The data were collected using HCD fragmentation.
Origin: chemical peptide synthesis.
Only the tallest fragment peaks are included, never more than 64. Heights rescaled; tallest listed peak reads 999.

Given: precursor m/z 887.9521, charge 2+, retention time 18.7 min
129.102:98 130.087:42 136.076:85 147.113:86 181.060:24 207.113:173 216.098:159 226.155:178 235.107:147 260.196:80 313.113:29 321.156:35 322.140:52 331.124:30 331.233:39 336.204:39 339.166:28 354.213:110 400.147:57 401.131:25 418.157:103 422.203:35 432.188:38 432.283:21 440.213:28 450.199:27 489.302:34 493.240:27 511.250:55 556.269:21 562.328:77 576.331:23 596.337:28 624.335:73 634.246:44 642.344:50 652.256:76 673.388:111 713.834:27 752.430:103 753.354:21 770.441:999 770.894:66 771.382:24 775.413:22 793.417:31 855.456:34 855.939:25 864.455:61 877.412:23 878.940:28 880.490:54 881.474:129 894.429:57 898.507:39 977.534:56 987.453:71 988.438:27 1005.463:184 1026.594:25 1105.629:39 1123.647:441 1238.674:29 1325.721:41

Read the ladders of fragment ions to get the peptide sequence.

Given a precursor m/z of 887.9521 and a charge of 2+, the neutral mass equals 1773.890 Da.

Starting from water plus a proton (19.018), the y series reads from the C-terminus:
y1 147.113: +128.095 = K
y2 260.196: +113.083 = L/I
y3 331.233: +71.037 = A
y4 432.283: +101.050 = T
y5 489.302: +57.019 = G
y6 576.331: +87.029 = S
y7 673.388: +97.057 = P
y8 770.441: +97.053 = P
y9 898.507: +128.066 = Q
y10 1026.594: +128.087 = K
y11 1123.647: +97.053 = P
y12 1238.674: +115.027 = D
Between the last y ion and the whole peptide (MH+): 536.22 = residues not identified by this step

b ladder as read from the N-terminus, with a proton (1.007) as the base:
b2 235.107: +234.100 = a gap that may be A + Y, or F + S, or H + P (this step gives no order)
b3 322.140: +87.033 = S
b4 450.199: +128.059 = Q
b6 652.256: +202.057 = a gap that may be D + S (this step gives no order)
b8 877.412: +225.156 = a gap that may be K + P (this step gives no order)
b9 1005.463: +128.051 = Q

From b 450.199, y 1238.674 and the neutral mass: 87.03 = S

Reading, N- to C-terminus: [gap 234.100]SQSDPKQPPSGTALK (unresolved stretches are given as masses). Any L could be I.

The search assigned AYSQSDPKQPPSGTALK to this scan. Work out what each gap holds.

234.100 = AY (calculated 234.100)
Peptide mass: 1773.890 Da (calculated).

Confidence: 0.99
Interpreted peaks:
  147.113 y1
  260.196 y2
  331.233 y3
  432.283 y4
  489.302 y5
  576.331 y6
  673.388 y7
  770.441 y8
  898.507 y9
  1026.594 y10
  1123.647 y11
  562.328 y11²⁺
  1238.674 y12
  770.894 y15²⁺
  235.107 b2
  322.140 b3
  450.199 b4
  652.256 b6
  877.412 b8
  1005.463 b9
  129.102 y1-H2O
  130.087 y1-NH3
  752.430 y8-H2O
  880.490 y9-H2O
  881.474 y9-NH3
  1105.629 y11-H2O
  432.188 b4-H2O
  634.246 b6-H2O
  987.453 b9-H2O
  988.438 b9-NH3
  713.834 b14-H2O²⁺
  207.113 a2
  422.203 a4
  878.940 precursor-H2O²⁺
  216.098 int SQ
  226.155 int PK
  313.113 int QSD-H2O
  331.124 int QSD
  339.166 int PPSG
  354.213 int PKQ
  418.157 int SQSD
  440.213 int PPSGT
  511.250 int PPSGTA
  136.076 immonium Y